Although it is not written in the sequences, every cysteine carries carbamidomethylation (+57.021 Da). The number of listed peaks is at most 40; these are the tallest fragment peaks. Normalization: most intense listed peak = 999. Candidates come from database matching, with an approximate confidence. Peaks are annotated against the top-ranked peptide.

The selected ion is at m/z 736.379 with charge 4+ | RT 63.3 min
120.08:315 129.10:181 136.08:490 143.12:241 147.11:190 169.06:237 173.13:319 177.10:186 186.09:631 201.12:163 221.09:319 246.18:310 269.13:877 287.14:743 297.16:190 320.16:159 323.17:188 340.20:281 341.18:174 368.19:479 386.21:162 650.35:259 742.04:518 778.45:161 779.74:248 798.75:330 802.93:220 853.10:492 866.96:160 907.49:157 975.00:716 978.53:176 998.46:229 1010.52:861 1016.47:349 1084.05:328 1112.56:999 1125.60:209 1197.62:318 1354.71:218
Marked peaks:
* 147.11 = y1
* 246.18 = y2
* 650.35 = y5
* 778.45 = y6
* 907.49 = y7
* 978.53 = y8
* 1125.60 = y9
* 1354.71 = y11
* 802.93 = y13++
* 866.96 = y14++
* 975.00 = y16++
* 1010.52 = y17++
* 1084.05 = y18++
* 1112.56 = y19++
* 742.04 = y19+++
* 779.74 = y20+++
* 1197.62 = y21++
* 798.75 = y21+++
* 853.10 = y22+++
* 186.09 = b2
* 287.14 = b3
* 386.21 = b4
* 129.10 = y1-H2O
* 169.06 = b2-NH3
* 269.13 = b3-H2O
* 368.19 = b4-H2O
* 173.13 = int TV-CO
* 201.12 = int TV
* 221.09 = int YG
* 320.16 = int VYG
* 120.08 = F immonium
* 136.08 = Y immonium
Likeliest peptide: ANTVYGLGFASEQHLTQFAEKFQEVK (99%)
Calculated monoisotopic mass: 2941.4610 Da | Source protein: Homer protein homolog 3 (HOMER3, Q9NSC5) | Position in protein: 85-110 | Taxon: Homo sapiens | Residues the ladder does not order: A1-N2, S11-E12, H14-L15, T16-Q17, F22-E24

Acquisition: Biological source: Homo sapiens. Digested with trypsin. Fragmentation by HCD.